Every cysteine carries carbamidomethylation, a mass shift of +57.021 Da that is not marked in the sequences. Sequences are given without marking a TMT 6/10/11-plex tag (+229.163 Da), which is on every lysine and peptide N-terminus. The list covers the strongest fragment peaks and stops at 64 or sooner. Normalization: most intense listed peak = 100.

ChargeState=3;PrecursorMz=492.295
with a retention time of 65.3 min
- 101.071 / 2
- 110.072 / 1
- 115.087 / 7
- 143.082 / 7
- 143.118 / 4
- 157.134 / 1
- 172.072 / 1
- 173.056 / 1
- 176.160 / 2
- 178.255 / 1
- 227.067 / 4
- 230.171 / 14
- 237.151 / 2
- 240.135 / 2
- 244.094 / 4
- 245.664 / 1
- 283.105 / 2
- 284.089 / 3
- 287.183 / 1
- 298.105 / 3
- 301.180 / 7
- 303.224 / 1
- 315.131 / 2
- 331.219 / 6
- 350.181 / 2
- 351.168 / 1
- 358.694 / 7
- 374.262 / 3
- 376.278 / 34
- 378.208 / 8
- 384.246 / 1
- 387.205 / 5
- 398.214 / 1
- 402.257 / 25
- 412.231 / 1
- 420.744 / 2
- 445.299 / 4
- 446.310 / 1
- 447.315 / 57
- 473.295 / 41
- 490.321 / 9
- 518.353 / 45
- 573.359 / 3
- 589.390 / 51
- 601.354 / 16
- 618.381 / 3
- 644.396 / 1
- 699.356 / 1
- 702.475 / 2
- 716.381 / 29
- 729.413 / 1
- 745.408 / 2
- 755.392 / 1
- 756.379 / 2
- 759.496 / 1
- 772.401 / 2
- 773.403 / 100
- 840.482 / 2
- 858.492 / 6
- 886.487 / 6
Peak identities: 376.28 = y1 +K, 447.32 = y2 +A, 518.35 = y3 +A, 589.39 = y4 +A, 702.48 = y5 +I, 759.50 = y6 +G, 331.22 = b1 +T, 402.26 = b2 +A, 473.30 = b3 +A, 601.35 = b4 +Q, 716.38 = b5 +D, 773.40 = b6 +G, 886.49 = b7 +I, 384.25 = b2-H2O, 699.36 = b5-NH3, 755.39 = b6-H2O, 756.38 = b6-NH3, 303.22 = a1, 374.26 = a2, 445.30 = a3, 573.36 = a4, 745.41 = a6, 858.49 = a7, 115.09 = int. AA-CO, 143.08 = int. AA, 173.06 = int. DG, 244.09 = int. QD, 315.13 = int. AQD, 101.07 = imm. Q, 230.17 = tag ion
Top hit: TAAQDGIAAAK - 99%
Mods: only the fixed ones | Intensity explained: 85% | Cleavages seen: 10 of 10 | Protein: UPF0210 protein Dhaf_1127 (Dhaf_1127, B8FZW3) | Taxon: Desulfitobacterium hafniense | Measured neutral mass: 1473.863 Da | Order taken from the database: none

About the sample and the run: The sample analysed here came from Desulfitobacterium hafniense DCB-2. Recorded for this sample: strain: DCB-2; material: cells; extract: OFF-Gel peptide fraction; fraction: 04. Protein cleavage by trypsin. Measured on Orbitrap Fusion Lumos (HCD).